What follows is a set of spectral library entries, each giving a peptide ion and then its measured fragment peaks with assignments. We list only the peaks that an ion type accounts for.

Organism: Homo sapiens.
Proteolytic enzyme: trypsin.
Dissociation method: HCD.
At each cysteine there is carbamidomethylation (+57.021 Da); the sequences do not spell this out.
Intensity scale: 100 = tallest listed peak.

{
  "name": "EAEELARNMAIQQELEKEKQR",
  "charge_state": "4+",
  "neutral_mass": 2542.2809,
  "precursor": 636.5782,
  "x": [173.092, 183.077, 241.082, 259.092, 312.120, 431.271, 441.161, 560.314, 585.810, 594.323, 649.344, 649.848, 658.018, 658.353, 688.405, 695.713, 696.047, 714.896, 738.728, 750.411, 781.740, 805.418, 817.454, 895.429, 930.533, 1026.464, 1097.509],
  "rel_int": [21, 21, 18, 13, 20, 14, 20, 11, 12, 21, 23, 36, 53, 100, 16, 27, 52, 55, 30, 29, 33, 12, 16, 39, 16, 12, 19],
  "label": ["a2", "b2-H2O", "EE-H2O internal", "EE internal", "b3-H2O", "y3", "b4-H2O", "y4", "y9-NH3²⁺", "y9²⁺", "y10-H2O²⁺", "y10-H2O²⁺ M+1", "y16³⁺", "y10²⁺", "y5", "y17³⁺", "y17³⁺ M+1", "y11²⁺", "y18³⁺", "y12²⁺", "y19³⁺", "y20³⁺", "y6", "b8-H2O", "y7", "b9-H2O", "b10-H2O"]
}
Match confidence: 99%

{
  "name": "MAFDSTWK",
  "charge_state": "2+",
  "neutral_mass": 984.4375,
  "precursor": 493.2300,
  "x": [120.081, 129.102, 130.086, 147.113, 159.092, 175.090, 203.085, 333.192, 521.271, 636.300, 783.365, 854.404],
  "rel_int": [67, 59, 30, 48, 22, 82, 23, 34, 43, 41, 100, 92],
  "label": ["immonium F", "y1-H2O", "y1-NH3", "y1", "immonium W", "a2", "b2", "y2", "y4", "y5", "y6", "y7"]
}
Match confidence: 90%